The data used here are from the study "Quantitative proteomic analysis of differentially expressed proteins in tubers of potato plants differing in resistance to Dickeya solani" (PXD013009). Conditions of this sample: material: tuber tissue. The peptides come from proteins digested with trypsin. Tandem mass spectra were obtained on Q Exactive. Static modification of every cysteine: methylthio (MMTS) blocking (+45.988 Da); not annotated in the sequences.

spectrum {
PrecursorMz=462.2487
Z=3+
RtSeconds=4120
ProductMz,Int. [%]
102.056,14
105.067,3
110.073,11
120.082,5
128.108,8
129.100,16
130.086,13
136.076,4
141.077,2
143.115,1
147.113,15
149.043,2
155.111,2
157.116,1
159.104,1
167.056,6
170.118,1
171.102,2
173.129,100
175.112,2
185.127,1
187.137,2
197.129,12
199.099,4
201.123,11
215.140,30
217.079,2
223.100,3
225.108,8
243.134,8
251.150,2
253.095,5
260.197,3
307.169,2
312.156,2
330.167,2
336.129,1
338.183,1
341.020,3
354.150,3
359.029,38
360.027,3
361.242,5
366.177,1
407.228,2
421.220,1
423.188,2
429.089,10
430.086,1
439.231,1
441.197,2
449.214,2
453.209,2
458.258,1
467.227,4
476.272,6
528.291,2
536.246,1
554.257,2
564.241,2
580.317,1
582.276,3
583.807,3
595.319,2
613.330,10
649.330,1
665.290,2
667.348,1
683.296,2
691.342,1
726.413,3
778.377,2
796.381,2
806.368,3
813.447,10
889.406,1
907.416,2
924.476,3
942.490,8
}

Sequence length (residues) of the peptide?
It contains 12 residues.

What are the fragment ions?
y1 (147.113); y2 (260.197); y3 (361.242); y4 (476.272); y5 (613.330); y5++ (307.169); y6 (726.413); y7 (813.447); y7++ (407.228); y8 (942.490); y9++ (528.291); b2 (201.123); b3 (330.167); y1-NH3 (130.086); y4-H2O (458.258); y5-H2O (595.319); y8-H2O (924.476); y10-H2O++ (583.807); b3-H2O (312.156); a2 (173.129); int(TL-H2O) (197.129); int(TL) (215.140); int(IE) (243.134); int(LH) (251.150); int(HD) (253.095); int(SLH) (338.183); int(LHD) (366.177); int(SLHD) (453.209); int(ESLH) (467.227); E immonium (102.056); H immonium (110.073)

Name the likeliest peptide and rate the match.
SIELESLHDTLK [99%]

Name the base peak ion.
The peak at m/z 173.129 is the ion a2, which here means the first 2 residues (SI), charge 1+, minus CO.

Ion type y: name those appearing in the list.
y1, y2, y3, y4, y5, y6, y7, y8 and y9.

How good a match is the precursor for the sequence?
Theory gives m/z 462.2488; the error is then -0.2 ppm.